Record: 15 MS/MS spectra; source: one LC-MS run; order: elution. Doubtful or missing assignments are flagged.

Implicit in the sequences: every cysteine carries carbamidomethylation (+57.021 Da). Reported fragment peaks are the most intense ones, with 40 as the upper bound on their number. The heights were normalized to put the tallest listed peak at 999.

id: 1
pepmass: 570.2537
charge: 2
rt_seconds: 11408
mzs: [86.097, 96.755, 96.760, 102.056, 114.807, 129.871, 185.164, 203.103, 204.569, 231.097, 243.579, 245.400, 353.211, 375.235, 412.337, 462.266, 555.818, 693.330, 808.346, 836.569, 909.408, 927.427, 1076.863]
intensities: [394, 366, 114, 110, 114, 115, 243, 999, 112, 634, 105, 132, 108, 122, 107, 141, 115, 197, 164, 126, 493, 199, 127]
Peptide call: TETDCASISR
Reliability: 90%
Protein: ADAM10 endopeptidase (TRIADDRAFT_52298, B3RMA9); Location: 457-466; Observed mass: 1138.493 Da; Residues whose order the peaks leave open: T1-E2, T3-D4, C5-A6, I8-R10
Ions assigned: 203.103 is a2+, 231.097 is b2+, 909.408 is y8+, 86.097 is imm(L/I), 693.330 is y6+, 462.266 is y4+, 375.235 is y3+, 102.056 is imm(E)

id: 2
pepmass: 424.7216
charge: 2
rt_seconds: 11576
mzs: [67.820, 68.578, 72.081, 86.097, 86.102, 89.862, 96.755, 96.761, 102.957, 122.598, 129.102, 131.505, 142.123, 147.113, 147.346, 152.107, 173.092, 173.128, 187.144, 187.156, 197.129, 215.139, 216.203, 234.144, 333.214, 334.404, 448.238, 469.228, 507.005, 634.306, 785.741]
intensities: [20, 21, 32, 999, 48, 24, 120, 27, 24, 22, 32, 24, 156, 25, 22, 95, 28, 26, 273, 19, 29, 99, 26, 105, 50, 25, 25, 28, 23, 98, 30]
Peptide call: LTADDVSK
Reliability: 99%
Protein: Small ribosomal subunit protein uS2 (TRIADDRAFT_49917, B3RPX6); Location: 10-17; Observed mass: 847.429 Da; Residues whose order the peaks leave open: L1-T2, A3-D4
Ions assigned: 86.097 is imm(L/I), 187.144 is a2+, 234.144 is y2+, 215.139 is b2+, 634.306 is y6+, 333.214 is y3+, 72.081 is imm(V), 129.102 is y1-H2O+, 197.129 is b2-H2O+, 173.092 is internal TA, 448.238 is y4+, 147.113 is y1+

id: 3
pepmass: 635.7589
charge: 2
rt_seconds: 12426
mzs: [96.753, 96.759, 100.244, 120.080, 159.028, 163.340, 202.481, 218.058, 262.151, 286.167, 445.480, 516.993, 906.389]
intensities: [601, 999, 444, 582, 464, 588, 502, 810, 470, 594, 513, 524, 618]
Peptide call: GCFGNQTEDSR
Reliability: 90%
Protein: Guanine nucleotide-binding protein G(s) subunit alpha (TRIADDRAFT_35829, B3RVD7); Location: 2-12; Observed mass: 1269.503 Da; Residues whose order the peaks leave open: G1-C2, G4-D9, S10-R11
Ions assigned: 218.058 is b2+, 906.389 is y8+, 120.080 is imm(F), 262.151 is y2+

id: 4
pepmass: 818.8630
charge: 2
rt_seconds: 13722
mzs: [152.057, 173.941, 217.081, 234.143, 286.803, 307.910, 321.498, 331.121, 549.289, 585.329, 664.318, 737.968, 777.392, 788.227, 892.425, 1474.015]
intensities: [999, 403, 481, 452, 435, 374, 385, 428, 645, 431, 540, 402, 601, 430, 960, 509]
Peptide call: (ac)-ASENDSVDIDSLDSK
Reliability: 90%
Protein: Uncharacterized protein (TRIADDRAFT_64182, B3S4P9); Location: 2-16; Observed mass: 1635.711 Da; Residues whose order the peaks leave open: A1-V7, S11-D13, S14-K15
Ions assigned: 892.425 is y8+, 549.289 is y5+, 777.392 is y7+, 664.318 is y6+, 234.143 is y2+

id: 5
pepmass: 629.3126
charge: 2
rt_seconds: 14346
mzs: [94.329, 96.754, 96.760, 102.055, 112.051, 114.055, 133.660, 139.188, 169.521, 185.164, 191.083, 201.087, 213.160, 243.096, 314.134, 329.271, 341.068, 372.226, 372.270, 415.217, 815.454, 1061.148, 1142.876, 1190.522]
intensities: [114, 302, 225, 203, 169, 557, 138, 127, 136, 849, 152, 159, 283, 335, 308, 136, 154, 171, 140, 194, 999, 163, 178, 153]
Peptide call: (ac)-AEAEPSELELK
Reliability: 90%
Protein: Lupus La protein (TRIADDRAFT_54211, B3RRE9); Location: 2-12; Observed mass: 1256.611 Da; Residues whose order the peaks leave open: P5-K11
Ions assigned: 815.454 is y7+, 114.055 is b1+, 243.096 is b2+, 314.134 is b3+, 102.055 is imm(E)

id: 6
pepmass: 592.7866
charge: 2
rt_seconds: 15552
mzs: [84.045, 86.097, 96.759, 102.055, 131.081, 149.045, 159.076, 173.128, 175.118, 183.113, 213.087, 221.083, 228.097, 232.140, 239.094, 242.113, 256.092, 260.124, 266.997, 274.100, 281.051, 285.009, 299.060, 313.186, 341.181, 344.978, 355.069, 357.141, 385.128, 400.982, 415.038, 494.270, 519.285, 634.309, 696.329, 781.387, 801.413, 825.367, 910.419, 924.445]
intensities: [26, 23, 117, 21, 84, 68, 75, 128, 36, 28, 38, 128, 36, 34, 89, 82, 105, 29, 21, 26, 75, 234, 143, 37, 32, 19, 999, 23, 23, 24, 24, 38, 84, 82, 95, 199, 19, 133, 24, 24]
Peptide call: TSAHDEIANAR
Reliability: 90%
Protein: C2 domain-containing protein (TRIADDRAFT_58202, B3S155); Location: 1641-1651; Observed mass: 1183.559 Da; Residues whose order the peaks leave open: T1-A3, H4-A8, N9-A10
Ions assigned: 825.367 is b8+, 242.113 is b3-H2O+, 175.118 is y1+, 260.124 is b3+, 84.045 is imm(E-H2O), 86.097 is imm(L/I), 102.055 is imm(E)

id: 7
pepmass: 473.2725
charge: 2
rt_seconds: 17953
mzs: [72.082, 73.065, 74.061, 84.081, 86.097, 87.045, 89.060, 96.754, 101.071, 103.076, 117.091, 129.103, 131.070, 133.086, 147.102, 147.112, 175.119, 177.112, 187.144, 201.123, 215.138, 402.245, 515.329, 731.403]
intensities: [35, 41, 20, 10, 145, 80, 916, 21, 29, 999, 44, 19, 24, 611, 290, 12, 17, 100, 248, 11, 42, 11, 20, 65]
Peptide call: TLSEIVQR
Reliability: 98%
Protein: PCI domain-containing protein (TRIADDRAFT_59787, B3S6F5); Location: 26-33; Observed mass: 944.530 Da; Residues whose order the peaks leave open: T1-L2, S3-E4, V6-Q7
Ions assigned: 187.144 is a2+, 86.097 is imm(L/I), 731.403 is y6+, 215.138 is b2+, 72.082 is imm(V), 101.071 is imm(Q), 74.061 is a1+, 515.329 is y4+, 175.119 is y1+, 402.245 is y3+

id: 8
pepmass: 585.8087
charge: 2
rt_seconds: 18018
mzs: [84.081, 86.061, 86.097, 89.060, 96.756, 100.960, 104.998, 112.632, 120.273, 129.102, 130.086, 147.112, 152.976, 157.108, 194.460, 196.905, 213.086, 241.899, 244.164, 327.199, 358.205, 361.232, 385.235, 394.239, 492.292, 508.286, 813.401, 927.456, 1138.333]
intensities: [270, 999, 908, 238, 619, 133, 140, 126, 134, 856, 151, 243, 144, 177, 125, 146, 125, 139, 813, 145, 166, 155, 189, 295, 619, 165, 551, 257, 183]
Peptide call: RPTEITDNPK
Reliability: 90%
Protein: Calpain catalytic domain-containing protein (TRIADDRAFT_36865, B3RIE5); Location: 56-65; Observed mass: 1169.603 Da; Residues whose order the peaks leave open: R1-D7
Ions assigned: 86.097 is imm(L/I), 129.102 is y1-H2O+, 244.164 is y2+, 813.401 is b7+, 84.081 is imm(K-NH3), 927.456 is b8+, 147.112 is y1+, 358.205 is y3+, 130.086 is y1-NH3+

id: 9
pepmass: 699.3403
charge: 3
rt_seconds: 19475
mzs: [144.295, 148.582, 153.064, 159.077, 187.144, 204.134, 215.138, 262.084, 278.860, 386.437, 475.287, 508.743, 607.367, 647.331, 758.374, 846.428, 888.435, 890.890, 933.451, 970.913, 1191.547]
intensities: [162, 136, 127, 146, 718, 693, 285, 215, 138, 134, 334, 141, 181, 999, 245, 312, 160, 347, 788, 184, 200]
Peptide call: ITCNKDGVQFSAQGDTGIGK
Reliability: 90%
Protein: DNA sliding clamp PCNA (TRIADDRAFT_50695, B3S4Q9); Location: 160-179; Observed mass: 2094.999 Da; Residues whose order the peaks leave open: I1-T2, C3-Q9, A12-Q13, G14-D15, T16-I18, G19-K20
Ions assigned: 647.331 is y7+, 933.451 is y10+, 187.144 is a2+, 204.134 is y2+, 475.287 is y5+, 846.428 is y9+, 215.138 is b2+, 758.374 is y8-NH3+, 262.084 is internal TC, 1191.547 is y12-NH3+, 159.077 is internal SA, 508.743 is b9++

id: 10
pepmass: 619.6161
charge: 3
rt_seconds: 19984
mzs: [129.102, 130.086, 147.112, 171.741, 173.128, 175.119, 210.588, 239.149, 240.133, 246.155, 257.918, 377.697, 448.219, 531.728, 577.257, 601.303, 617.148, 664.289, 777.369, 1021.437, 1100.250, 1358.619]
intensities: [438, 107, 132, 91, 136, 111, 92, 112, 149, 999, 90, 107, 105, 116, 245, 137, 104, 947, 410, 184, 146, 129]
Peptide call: QKDVFAM(ox)EDLSESDAR
Reliability: 90%
Protein: Succinate--CoA ligase [GDP-forming] subunit beta, mitochondrial (TRIADDRAFT_55336, B3RUL6); Location: 266-281; Observed mass: 1855.826 Da; Residues whose order the peaks leave open: Q1-M7, E8-D9, S13-D14
Ions assigned: 246.155 is y2+, 664.289 is y6+, 777.369 is y7+, 577.257 is y5+, 1021.437 is y9+, 240.133 is b2-NH3+, 601.303 is b5-NH3+, 531.728 is b9-H2O++, 239.149 is b2-H2O+, 175.119 is y1+, 448.219 is y4+

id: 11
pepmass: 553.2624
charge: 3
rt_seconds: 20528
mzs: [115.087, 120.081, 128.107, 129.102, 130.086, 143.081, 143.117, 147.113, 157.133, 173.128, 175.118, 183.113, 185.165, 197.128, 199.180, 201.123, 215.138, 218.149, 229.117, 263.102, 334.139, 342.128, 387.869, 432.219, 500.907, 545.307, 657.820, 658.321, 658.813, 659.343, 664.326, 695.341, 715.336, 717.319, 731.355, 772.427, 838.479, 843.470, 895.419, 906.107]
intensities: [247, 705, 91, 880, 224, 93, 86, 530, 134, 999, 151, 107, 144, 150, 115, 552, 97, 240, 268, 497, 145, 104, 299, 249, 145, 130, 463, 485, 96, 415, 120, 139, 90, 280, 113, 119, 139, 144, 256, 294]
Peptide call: IDDPEDKKPDGWDK
Reliability: 90%
Protein: Calreticulin (TRIADDRAFT_63359, B3S3X6); Location: 225-238; Observed mass: 1656.765 Da; Residues whose order the peaks leave open: I1-D2, P4-K8, P9-D13
Ions assigned: 129.102 is y1-H2O+, 201.123 is a2+, 147.113 is y1+, 658.321 is y11++ 13C, 657.820 is y11++, 717.319 is y6+, 229.117 is b2+, 130.086 is y1-NH3+, 342.128 is internal DPE, 715.336 is y12++

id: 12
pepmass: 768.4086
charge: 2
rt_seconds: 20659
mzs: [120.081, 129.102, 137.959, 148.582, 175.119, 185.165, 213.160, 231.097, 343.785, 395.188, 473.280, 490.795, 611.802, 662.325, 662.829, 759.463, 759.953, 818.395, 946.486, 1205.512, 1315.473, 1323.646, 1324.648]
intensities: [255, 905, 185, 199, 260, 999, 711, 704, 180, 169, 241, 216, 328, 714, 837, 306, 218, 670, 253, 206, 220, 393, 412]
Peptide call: LVTEFKESENIAR
Reliability: 99%
Protein: Staphylococcal nuclease domain-containing protein 1 (TRIADDRAFT_49990, B3RRQ5); Location: 757-769; Observed mass: 1534.803 Da; Residues whose order the peaks leave open: L1-V2, E4-F5, E7-E9, N10-A12
Ions assigned: 185.165 is a2+, 662.829 is y11++ 13C, 662.325 is y11++, 213.160 is b2+, 231.097 is internal TE, 818.395 is y7+, 1324.648 is y11+ 13C, 1323.646 is y11+, 611.802 is y10++, 175.119 is y1+, 120.081 is imm(F), 946.486 is y8+, 473.280 is y4+

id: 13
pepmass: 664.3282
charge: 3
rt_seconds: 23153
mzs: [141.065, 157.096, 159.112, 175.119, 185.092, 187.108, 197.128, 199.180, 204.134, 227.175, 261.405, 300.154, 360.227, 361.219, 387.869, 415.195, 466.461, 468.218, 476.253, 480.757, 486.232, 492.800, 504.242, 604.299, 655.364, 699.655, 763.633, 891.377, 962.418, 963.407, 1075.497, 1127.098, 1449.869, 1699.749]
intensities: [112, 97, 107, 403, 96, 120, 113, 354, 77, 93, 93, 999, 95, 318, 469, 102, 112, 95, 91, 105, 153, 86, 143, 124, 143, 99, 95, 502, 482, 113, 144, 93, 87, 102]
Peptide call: ADLIPSFTALAGDDQDSVR
Reliability: 90%
Protein: Phosphatase PP2A regulatory subunit A/Splicing factor 3B subunit 1-like HEAT repeat domain-containing protein (TRIADDRAFT_35913, B3RW79); Location: 203-221; Observed mass: 1989.963 Da; Residues whose order the peaks leave open: A1-L3, I4-A9, G12-D14, Q15-D16, S17-V18
Ions assigned: 300.154 is b3+, 891.377 is y8+, 962.418 is y9+, 175.119 is y1+, 199.180 is internal LI-CO, 361.219 is y3+, 1075.497 is y10+, 504.242 is internal PSFTA, 604.299 is y5+, 187.108 is internal SV, 159.112 is internal SV-CO, 157.096 is internal PS-CO, 185.092 is internal PS, 227.175 is internal LI

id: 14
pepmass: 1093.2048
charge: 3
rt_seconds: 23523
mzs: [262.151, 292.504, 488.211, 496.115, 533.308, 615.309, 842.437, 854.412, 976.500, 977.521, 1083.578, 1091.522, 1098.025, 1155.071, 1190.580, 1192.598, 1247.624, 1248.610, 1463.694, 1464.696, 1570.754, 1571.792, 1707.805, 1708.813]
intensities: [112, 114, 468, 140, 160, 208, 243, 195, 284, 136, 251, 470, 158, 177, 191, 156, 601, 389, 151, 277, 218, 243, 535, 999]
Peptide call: TGKDNVAGVQLPNFEPFSEGVDSNELTGLSR
Reliability: 90%
Protein: V-type proton ATPase subunit D (TRIADDRAFT_63587, B3RJZ5); Location: 96-126; Observed mass: 3276.593 Da; Residues whose order the peaks leave open: T1-V6, A7-V9, Q10-L11, P12-E15, P16-F17, S18-E19, G20-V21, S23-L26, T27-L29, S30-R31
Ions assigned: 1708.813 is y16+ 13C, 1247.624 is y12+, 1707.805 is y16+, 1091.522 is y10+, 488.211 is internal PNFE, 976.500 is y9+, 1083.578 is b11+, 842.437 is b9+, 615.309 is b6+, 854.412 is y16++, 533.308 is y5+, 1098.025 is y20++, 1463.694 is y14+, 262.151 is y2+

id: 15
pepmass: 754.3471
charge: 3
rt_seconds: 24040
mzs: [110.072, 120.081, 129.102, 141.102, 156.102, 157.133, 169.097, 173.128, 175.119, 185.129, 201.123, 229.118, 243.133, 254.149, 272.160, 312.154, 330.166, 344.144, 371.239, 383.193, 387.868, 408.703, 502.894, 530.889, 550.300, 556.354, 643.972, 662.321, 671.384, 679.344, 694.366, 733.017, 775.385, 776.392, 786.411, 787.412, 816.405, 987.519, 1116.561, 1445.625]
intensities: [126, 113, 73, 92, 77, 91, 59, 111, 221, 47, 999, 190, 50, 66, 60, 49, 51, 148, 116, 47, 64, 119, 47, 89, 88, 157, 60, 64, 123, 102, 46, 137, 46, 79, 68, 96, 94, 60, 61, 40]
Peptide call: (pyro)-QTPEEM(ox)RLENAFHEIFDR
Reliability: 60%
Close rivals: none of these (40%)
Observed mass: 2260.019 Da
Ions assigned: 175.119 is y1+, 733.017 is parent-CH4SO+++, 110.072 is imm(H), 408.703 is y6++, 120.081 is imm(F), 679.344 is y5+, 816.405 is y6+, 550.300 is y4+, 662.321 is y5-NH3+, 1445.625 is b12+

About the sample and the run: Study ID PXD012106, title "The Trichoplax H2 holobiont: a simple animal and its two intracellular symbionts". The sample was taken from Trichoplax sp. H2. The digestion used trypsin. Spectra from Q Exactive, fragmentation method HCD.